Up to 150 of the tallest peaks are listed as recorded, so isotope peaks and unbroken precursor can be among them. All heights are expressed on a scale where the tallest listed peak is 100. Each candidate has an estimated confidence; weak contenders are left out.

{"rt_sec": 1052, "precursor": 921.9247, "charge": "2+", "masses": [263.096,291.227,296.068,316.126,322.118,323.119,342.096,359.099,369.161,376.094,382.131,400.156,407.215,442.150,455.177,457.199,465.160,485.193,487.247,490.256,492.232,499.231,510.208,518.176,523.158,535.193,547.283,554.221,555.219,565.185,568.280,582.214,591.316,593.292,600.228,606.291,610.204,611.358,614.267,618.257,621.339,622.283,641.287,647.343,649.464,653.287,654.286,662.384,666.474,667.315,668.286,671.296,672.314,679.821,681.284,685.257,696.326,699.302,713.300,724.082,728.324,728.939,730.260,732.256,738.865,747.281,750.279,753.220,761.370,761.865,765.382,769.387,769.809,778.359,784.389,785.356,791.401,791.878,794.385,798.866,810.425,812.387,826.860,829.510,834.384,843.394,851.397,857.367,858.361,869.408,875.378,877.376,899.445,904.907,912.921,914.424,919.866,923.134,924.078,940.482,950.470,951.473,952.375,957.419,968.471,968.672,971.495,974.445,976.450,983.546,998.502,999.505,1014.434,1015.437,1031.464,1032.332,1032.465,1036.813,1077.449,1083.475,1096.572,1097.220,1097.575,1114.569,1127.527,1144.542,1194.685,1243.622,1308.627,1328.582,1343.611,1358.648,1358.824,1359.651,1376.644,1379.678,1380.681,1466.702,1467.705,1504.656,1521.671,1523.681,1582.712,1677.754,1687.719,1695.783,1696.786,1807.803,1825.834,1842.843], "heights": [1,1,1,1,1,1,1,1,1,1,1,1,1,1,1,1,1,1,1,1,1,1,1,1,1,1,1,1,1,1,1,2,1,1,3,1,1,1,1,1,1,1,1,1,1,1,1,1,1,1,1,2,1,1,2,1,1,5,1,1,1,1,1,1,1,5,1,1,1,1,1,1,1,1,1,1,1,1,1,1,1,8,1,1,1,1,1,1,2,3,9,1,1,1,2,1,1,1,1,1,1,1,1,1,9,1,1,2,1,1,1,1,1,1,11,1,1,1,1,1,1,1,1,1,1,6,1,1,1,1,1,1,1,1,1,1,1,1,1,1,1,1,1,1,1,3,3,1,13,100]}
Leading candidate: TGYYDVLGVKPDASDNE
Assignment confidence: near certain
Precursor mass error: +1.6 ppm | Share of listed intensity explained: 81% | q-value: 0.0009 | From protein: DNaJ domain (Prokaryotic heat shock protein) (dnj-12, O45502) | Residues: 5-21 | Taxon: Caenorhabditis elegans
Matched peaks:
m/z 535.19: y(5)
m/z 747.28: y(7)
m/z 875.38: y(8)
m/z 974.45: y(9)
m/z 1031.46: y(10)
m/z 1144.54: y(11)
m/z 1243.62: y(12)
m/z 1358.65: y(13)
m/z 679.82: y(13)²⁺
m/z 761.37: y(14)²⁺
m/z 600.23: b(5)
m/z 699.30: b(6)
m/z 812.39: b(7)
m/z 869.41: b(8)
m/z 968.47: b(9)
m/z 1096.57: b(10)
m/z 1379.68: b(13)
m/z 1466.70: b(14)
m/z 1695.78: b(16)
m/z 518.18: y(5)-NH3
m/z 730.26: y(7)-NH3
m/z 857.37: y(8)-H2O
m/z 858.36: y(8)-NH3
m/z 957.42: y(9)-NH3
m/z 1014.43: y(10)-NH3
m/z 1127.53: y(11)-NH3
m/z 834.38: y(15)-NH3²⁺
m/z 582.21: b(5)-H2O
m/z 681.28: b(6)-H2O
m/z 794.39: b(7)-H2O
m/z 851.40: b(8)-H2O
m/z 950.47: b(9)-H2O
m/z 1677.75: b(16)-H2O
m/z 784.39: a(7)
m/z 940.48: a(9)
m/z 912.92: precursor-H2O²⁺
m/z 1842.84: precursor
m/z 951.47: b(9)-H2O M+1
m/z 1015.44: y(10)-NH3 M+1
m/z 1032.47: y(10) M+1
m/z 1097.58: b(10) M+1
m/z 1359.65: y(13) M+1
m/z 1380.68: b(13) M+1
m/z 1467.71: b(14) M+1
m/z 1696.79: b(16) M+1

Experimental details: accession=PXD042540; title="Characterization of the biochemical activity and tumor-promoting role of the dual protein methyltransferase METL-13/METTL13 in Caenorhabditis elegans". Source species: Caenorhabditis elegans. Proteins were digested with Glu-C.